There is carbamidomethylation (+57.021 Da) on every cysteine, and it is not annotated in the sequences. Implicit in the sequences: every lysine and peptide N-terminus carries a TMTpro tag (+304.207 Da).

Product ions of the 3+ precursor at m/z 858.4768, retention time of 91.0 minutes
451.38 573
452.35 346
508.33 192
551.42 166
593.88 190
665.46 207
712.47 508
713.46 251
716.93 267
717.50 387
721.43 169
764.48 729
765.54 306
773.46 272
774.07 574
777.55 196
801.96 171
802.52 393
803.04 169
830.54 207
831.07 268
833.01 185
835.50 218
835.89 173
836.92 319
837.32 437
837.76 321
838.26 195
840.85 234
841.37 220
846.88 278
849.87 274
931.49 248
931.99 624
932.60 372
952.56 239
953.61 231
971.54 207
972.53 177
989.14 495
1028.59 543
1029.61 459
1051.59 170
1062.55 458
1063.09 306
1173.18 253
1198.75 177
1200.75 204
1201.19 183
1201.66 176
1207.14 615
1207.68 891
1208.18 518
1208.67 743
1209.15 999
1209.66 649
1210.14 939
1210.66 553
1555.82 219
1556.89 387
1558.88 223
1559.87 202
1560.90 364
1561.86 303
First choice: SKLTFSCLGGSDNFK
Certainty: near certain
Mass error: -2.1 ppm
Bond coverage: 7 of 14
Protein match: Prostaglandin E synthase 3 (PTGES3, Q15185)
Residues the ladder does not order: S1-F5, S6-C7, S11-D12, N13-F14
Peak identities:
- y1, 451.38
- b5++, 593.88
- y3, 712.47
- y3 M+1, 713.46
- b7++, 716.93
- b8++, 773.46
- b9++, 801.96
- b10++, 830.54
- b12++, 931.99
- y6, 971.54
- y7, 1028.59
- b14++, 1062.55

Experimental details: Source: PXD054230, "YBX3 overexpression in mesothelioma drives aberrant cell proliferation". Sample species: Homo sapiens. Sample details: material: cultured cells; mixed conditions: mesothelioma patient-derived cell lines 7T, 8T, 13T and healthy primary control cells. The digesting enzyme was trypsin. The peptide ions were fragmented by CID; the mass spectrometer was Orbitrap Fusion Lumos. Fragment tolerance: 0.5 m/z.